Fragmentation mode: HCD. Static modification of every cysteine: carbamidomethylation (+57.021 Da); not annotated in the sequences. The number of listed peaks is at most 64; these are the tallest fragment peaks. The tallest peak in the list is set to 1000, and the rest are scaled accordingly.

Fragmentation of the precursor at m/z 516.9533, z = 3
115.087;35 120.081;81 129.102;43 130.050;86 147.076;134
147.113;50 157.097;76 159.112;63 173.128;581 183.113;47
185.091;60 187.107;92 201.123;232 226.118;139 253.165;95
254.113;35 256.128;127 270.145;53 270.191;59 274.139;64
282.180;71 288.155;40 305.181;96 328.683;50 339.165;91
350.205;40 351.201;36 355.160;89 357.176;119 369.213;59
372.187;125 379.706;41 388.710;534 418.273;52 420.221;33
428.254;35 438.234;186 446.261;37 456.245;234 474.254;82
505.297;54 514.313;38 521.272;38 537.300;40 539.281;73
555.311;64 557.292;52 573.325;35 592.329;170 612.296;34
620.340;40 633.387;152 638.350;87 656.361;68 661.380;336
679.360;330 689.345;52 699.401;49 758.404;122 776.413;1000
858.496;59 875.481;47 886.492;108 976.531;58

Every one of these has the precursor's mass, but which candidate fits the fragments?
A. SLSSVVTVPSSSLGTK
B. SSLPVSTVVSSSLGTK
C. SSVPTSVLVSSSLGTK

Option A: SLSSVVTVPSSSLGTK. Tally of matched b and y ions: 13 for A, 7 for B and 9 for C.

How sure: 99%
Peaks accounted for: y_1-H2O+ 129.10; y_1+ 147.11; int PS-CO 157.10; int SV-CO 159.11; a_2+ 173.13; b_2-H2O+ 183.11; int PS 185.09; int SV 187.11; b_2+ 201.12; int SSV-H2O 256.13; b_3-H2O+ 270.15; int SSV 274.14; b_3+ 288.16; y_3+ 305.18; b_4-H2O+ 357.18; y_8-H2O++ 379.71; y_8++ 388.71; a_5+ 446.26; b_5-H2O+ 456.25; b_5+ 474.25; y_5+ 505.30; b_6-H2O+ 555.31; b_6+ 573.33; y_6+ 592.33; b_7-H2O+ 656.36; y_7+ 679.36; y_8-H2O+ 758.40; y_8+ 776.41; y_9+ 875.48; y_10+ 976.53